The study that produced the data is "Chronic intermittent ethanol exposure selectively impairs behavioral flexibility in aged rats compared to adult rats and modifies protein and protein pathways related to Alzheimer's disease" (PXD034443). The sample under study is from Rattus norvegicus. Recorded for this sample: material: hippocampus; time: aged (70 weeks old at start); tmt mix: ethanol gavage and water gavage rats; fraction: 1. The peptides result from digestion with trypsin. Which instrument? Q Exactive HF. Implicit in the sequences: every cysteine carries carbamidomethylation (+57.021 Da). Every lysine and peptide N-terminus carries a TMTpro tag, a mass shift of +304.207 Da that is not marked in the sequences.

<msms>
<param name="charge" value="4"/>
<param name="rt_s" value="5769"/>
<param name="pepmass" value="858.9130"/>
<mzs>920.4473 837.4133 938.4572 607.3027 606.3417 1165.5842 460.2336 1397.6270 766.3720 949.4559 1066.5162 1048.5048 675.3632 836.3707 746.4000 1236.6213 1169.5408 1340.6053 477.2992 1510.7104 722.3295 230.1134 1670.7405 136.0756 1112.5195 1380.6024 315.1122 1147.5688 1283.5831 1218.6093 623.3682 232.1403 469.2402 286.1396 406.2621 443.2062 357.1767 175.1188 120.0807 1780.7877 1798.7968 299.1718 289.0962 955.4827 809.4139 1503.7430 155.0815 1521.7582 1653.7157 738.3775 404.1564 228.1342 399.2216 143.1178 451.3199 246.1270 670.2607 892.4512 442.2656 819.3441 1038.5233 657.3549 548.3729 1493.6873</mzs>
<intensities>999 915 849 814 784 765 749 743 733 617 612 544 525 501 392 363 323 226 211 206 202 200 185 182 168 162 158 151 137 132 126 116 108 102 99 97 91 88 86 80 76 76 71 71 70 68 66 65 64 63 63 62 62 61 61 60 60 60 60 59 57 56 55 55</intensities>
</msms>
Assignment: TAECATQVALDGIQCLGGNGYINDFPMGR (99%)
Molecular formula: C139[13C]7H231N39[15N]2O48S3 | Theoretical neutral mass: 3431.6233 Da | Error: -0.1 ppm | Matched intensity: 88% | Backbone bonds with an ion: 25 of 28 | Source protein: Isovaleryl-CoA dehydrogenase, mitochondrial (Ivd, P12007) | Organism: Rattus norvegicus | Termini: one end was not made by the enzyme | Residues whose order the peaks leave open: L10-G12, P26-M27
Ions assigned:
* 120.08 = imm. F
* 136.08 = imm. Y
* 175.12 = y1
* 228.13 = QV internal
* 230.11 = TQ internal
* 232.14 = y2
* 286.14 = LDG internal
* 289.10 = QC internal
* 299.17 = QVA internal
* 357.18 = ALDG internal
* 399.22 = VALD internal
* 406.26 = b1
* 443.21 = y4-NH3
* 460.23 = y4
* 477.30 = b2
* 606.34 = b3
* 607.30 = y5
* 722.33 = y6
* 738.38 = a4
* 766.37 = b4
* 809.41 = a5
* 819.34 = y7-NH3
* 836.37 = y7
* 837.41 = b5
* 920.45 = b6-H2O
* 938.46 = b6
* 949.46 = y8
* 1038.52 = a7
* 1048.50 = b7-H2O
* 1066.52 = b7
* 1112.52 = y9
* 1147.57 = b8-H2O
* 1165.58 = b8
* 1169.54 = y10
* 1218.61 = b9-H2O
* 1236.62 = b9
* 1283.58 = y11
* 1340.61 = y12
* 1380.60 = y13-NH3
* 1397.63 = y13
* 1493.69 = y14-NH3
* 1503.74 = b12-H2O
* 1510.71 = y14
* 1521.76 = b12
* 1653.72 = y15-NH3
* 1670.74 = y15
* 1780.79 = y16-H2O
* 1798.80 = y16